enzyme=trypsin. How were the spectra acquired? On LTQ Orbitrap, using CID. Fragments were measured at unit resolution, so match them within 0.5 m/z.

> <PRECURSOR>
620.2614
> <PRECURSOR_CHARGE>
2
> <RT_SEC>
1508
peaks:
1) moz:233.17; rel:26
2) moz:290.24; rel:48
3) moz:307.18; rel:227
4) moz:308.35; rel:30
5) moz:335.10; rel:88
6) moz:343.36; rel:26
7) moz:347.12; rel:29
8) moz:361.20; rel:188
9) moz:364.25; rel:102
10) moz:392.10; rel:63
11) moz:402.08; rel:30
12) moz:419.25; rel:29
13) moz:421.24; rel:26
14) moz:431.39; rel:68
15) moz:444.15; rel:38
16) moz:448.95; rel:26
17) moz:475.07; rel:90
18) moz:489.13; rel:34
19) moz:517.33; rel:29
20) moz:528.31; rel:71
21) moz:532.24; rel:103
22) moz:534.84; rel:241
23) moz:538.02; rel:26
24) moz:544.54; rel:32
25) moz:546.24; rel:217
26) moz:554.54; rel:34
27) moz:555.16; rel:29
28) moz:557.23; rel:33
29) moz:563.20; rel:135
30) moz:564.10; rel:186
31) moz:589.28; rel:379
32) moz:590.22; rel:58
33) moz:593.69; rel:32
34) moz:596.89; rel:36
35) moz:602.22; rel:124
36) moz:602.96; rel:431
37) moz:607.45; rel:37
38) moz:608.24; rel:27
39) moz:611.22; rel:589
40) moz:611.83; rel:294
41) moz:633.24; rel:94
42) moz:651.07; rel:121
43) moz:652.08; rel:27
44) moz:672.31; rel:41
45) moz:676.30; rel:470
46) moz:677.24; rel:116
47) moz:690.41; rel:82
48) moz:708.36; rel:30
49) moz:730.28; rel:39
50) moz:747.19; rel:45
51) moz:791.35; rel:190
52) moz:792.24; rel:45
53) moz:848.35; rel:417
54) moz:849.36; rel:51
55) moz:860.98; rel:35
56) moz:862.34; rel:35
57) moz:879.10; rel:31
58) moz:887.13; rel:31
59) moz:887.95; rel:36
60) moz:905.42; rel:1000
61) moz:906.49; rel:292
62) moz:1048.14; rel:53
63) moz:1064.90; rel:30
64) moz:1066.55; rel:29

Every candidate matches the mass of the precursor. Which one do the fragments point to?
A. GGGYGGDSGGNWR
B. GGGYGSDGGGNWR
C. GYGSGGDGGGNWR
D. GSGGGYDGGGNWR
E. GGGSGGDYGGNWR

A. b and y ions with a match: 18 for A, 14 for B, 8 for C, 8 for D and 10 for E.

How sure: 99%
Fragment assignments: 307.18 [a4] | 335.10 [b4] | 361.20 [y2] | 364.25 [a5] | 392.10 [b5] | 532.24 [y4] | 534.84 [y10^2+] | 546.24 [b7-H2O] | 563.20 [y11^2+] | 564.10 [b7] | 589.28 [y5] | 590.22 [y5 M+1] | 611.22 [p-H2O^2+] | 633.24 [b8-H2O] | 676.30 [y6] | 677.24 [y6 M+1] | 708.36 [b9] | 747.19 [b10-H2O] | 791.35 [y7] | 792.24 [y7 M+1] | 848.35 [y8] | 849.36 [y8 M+1] | 862.34 [b11-NH3] | 905.42 [y9] | 906.49 [y9 M+1]